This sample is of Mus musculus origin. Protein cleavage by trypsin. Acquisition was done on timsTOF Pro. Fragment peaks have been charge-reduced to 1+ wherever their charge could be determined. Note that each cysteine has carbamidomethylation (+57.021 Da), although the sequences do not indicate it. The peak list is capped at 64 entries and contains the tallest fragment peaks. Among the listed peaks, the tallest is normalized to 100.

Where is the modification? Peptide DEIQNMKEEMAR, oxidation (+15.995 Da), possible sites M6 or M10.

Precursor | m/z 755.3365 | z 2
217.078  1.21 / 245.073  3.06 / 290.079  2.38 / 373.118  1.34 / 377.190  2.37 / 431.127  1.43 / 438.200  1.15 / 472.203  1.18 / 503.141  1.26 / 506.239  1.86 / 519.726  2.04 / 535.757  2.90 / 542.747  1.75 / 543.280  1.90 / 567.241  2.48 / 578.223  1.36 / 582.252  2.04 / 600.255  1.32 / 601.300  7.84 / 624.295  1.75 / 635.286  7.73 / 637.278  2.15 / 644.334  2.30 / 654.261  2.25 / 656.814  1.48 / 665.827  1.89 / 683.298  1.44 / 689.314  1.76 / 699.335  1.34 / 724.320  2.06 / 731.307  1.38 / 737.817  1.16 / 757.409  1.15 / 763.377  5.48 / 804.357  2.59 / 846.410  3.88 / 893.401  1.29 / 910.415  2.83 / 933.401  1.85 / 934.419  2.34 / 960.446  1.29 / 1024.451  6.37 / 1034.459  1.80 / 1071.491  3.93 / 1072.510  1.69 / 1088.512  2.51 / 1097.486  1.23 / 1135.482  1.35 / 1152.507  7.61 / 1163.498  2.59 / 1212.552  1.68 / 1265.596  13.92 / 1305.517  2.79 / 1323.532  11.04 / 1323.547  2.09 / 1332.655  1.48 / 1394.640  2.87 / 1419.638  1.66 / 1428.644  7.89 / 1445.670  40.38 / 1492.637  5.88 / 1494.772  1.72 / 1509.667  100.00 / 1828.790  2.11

On the basis of b9++ at 567.241, y5 at 635.286 and y6 at 763.377, the site that fits is M6, not M10. DEIQNM(ox)KEEMAR, with M6 as the site.

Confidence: 99%
Identified fragments:
a2: 217.078
b2: 245.073
y3: 377.190
b7++: 438.200
y4: 506.239
b9++: 567.241
b5-H2O: 582.252
b5: 600.255
y10-H2O++: 624.295
y5: 635.286
b6-CH4SO: 683.298
y11-NH3++: 689.314
y6: 763.377
y7-CH4SO: 846.410
y7: 910.415
y8: 1024.451
y9-CH4SO: 1088.512
y9-NH3: 1135.482
y9: 1152.507
y10: 1265.596
y11: 1394.640
p: 1509.667